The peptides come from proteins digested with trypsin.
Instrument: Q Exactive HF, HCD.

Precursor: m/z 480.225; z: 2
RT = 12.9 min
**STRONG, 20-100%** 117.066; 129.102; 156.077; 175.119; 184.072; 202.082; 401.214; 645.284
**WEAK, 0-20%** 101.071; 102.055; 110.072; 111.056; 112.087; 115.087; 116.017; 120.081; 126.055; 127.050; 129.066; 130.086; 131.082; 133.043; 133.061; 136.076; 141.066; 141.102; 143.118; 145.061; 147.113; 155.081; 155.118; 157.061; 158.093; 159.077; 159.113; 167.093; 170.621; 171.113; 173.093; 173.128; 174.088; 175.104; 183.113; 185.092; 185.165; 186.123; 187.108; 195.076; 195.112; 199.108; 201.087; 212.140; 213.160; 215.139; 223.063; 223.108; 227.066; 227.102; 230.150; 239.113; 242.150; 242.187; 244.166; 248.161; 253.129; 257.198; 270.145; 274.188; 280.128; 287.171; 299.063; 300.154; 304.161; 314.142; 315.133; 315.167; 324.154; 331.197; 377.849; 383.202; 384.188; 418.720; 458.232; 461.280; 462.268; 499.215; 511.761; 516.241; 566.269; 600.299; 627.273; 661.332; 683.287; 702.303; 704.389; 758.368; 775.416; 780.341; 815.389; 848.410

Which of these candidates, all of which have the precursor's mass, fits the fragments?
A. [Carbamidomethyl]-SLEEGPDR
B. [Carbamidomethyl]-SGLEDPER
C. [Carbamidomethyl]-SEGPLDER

Option: B; peptide: [Carbamidomethyl]-SGLEDPER.

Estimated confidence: probable, 90%
Fragment matches:
175.12: y1
304.16: y2
401.21: y3
516.24: y4
645.28: y5
758.37: y6
815.39: y7
145.06: b1
202.08: b2
315.17: b3
158.09: y1-17
383.20: y3-18
384.19: y3-17
499.22: y4-17
627.27: y5-18
314.14: y5-18^2
184.07: b2-18
117.07: a1
174.09: a2
287.17: a3
143.12: int GL-28
171.11: int GL
199.11: int PE-28
227.10: int PE
300.15: int GLE
102.06: immonium E
112.09: immonium R-17